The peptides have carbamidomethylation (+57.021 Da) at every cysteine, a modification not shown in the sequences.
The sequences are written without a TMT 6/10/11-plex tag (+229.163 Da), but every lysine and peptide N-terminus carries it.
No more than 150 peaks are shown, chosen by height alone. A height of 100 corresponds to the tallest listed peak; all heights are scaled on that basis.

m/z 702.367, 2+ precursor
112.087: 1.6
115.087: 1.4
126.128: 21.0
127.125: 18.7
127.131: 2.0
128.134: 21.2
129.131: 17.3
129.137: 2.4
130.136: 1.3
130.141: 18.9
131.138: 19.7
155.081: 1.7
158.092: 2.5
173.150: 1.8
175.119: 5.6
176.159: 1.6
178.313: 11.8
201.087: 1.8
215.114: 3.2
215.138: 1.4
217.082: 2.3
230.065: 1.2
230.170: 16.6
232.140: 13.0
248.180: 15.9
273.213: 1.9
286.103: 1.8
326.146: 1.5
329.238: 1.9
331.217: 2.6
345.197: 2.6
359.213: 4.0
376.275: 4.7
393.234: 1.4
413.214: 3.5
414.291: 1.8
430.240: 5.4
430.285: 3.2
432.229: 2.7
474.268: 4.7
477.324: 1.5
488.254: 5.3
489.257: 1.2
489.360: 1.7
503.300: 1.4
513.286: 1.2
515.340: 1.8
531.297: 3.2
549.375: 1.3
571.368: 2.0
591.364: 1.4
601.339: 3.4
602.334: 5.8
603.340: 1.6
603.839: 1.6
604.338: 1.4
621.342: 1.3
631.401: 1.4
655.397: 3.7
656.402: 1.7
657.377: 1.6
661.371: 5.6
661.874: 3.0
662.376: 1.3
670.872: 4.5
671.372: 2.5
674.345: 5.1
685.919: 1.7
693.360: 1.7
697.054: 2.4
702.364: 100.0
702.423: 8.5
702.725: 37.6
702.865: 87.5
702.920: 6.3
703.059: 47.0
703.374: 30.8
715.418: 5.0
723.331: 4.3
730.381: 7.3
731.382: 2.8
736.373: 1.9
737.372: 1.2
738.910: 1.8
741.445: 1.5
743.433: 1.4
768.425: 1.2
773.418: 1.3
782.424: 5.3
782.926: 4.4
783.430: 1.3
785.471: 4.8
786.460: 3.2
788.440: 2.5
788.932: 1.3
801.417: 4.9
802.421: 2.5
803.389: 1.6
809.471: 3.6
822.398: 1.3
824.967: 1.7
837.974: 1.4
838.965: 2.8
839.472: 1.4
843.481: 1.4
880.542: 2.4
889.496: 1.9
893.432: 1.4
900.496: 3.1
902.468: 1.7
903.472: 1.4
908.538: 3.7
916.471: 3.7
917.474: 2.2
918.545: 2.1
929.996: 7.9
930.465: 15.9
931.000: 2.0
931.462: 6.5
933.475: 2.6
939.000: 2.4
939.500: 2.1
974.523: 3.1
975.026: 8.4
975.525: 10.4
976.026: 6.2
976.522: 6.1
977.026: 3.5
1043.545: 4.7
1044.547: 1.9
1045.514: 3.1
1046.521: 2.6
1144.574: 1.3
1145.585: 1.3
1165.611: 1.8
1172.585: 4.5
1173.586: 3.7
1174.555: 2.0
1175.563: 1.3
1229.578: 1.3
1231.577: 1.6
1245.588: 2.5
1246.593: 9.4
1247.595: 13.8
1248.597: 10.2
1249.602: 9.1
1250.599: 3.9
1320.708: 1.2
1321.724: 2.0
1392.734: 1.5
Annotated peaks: y1 175.119; y2 232.140; y4 474.268; y6 674.345; y7 803.389; y8 916.471; y9 1045.514; b1 359.213; b2 488.254; b3 601.339; b4 730.381; b5 801.417; b6 930.465; b7 1043.545; b8 1172.585; y1-NH3 158.092; y2-NH3 215.114; a1 331.217; a5 773.418; a6 902.468; parent-H2O²⁺ 693.360; parent²⁺ 702.364; imm. R-NH3 112.087; whole tag 230.170; reporter ion 126.128; reporter ion 127.125; reporter ion 127.131; reporter ion 128.134; reporter ion 129.131; reporter ion 129.137; reporter ion 130.136; reporter ion 130.141; reporter ion 131.138; b2 isotope 489.257; parent²⁺ isotope 702.865; b4 isotope 731.382; b5 isotope 802.421; a6 isotope 903.472; y8 isotope 917.474; b6 isotope 931.462; b7 isotope 1044.547; y9 isotope 1046.521; b8 isotope 1173.586
Plausible peptides:
1. EELEAELEGR (0.99)
Mods: only the fixed ones | Monoisotopic mass: 1402.7143 Da | Explained intensity: 50% | Precursor neutral mass: 1402.719 Da

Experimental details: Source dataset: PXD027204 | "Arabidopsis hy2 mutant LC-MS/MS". The biological source of the sample is Arabidopsis thaliana. The study asks how the phytochromobilin synthase gene HY2 takes part in the salt stress response of Arabidopsis. Seedlings of wild type (Col-4) and the hy2 mutant were treated with 200 mM NaCl or water (mock) for 5 h. Proteins were compared by TMT6-labelled quantitative proteomics with peptide pre-fractionation. Sample details: strain: Col-4; material: seedlings; genotype: wild type; medium: half-strength Murashige and Skoog, 1% sucrose, agar; fraction: 5. Peptides were produced with trypsin as the protease. Acquired on Orbitrap Fusion Lumos with HCD.